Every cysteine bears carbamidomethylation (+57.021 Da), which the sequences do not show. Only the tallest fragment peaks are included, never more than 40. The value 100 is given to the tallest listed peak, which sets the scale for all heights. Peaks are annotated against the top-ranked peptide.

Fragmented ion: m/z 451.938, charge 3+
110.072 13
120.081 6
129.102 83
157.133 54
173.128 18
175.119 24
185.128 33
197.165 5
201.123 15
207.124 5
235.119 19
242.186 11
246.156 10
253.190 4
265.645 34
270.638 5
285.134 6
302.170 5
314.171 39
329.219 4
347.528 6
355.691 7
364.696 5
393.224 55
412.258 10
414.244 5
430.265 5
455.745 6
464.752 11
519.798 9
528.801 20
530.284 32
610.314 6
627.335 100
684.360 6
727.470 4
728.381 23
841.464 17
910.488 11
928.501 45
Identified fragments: imm. H 110.07 | imm. F 120.08 | a2 157.13 | int(SL-CO) 173.13 | y1 175.12 | b2 185.13 | int(SL) 201.12 | int(PH-CO) 207.12 | int(PH) 235.12 | int(IK) 242.19 | y2 246.16 | y4 2+ 265.65 | int(HF) 285.13 | int(SLT) 302.17 | y5 2+ 314.17 | int(IKS) 329.22 | y6-H2O 2+ 355.69 | y6 2+ 364.70 | y3 393.22 | y11 3+ 414.24 | int(KSLT) 430.27 | y8-H2O 2+ 455.75 | y8 2+ 464.75 | y9-H2O 2+ 519.80 | y9 2+ 528.80 | y4 530.28 | y5-NH3 610.31 | y5 627.34 | b7 727.47 | y6 728.38 | y7 841.46 | y8-H2O 910.49 | y8 928.50
Candidate: LAIKSLTPHFAR [99%]
Calculated monoisotopic mass: 1352.7929 Da; Matched intensity: 85%; Taxon: Homo sapiens; Neutral mass: 1352.792 Da; Residues whose order the peaks leave open: none

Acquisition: The sample material stems from Homo sapiens. Note that fragmentation was by HCD.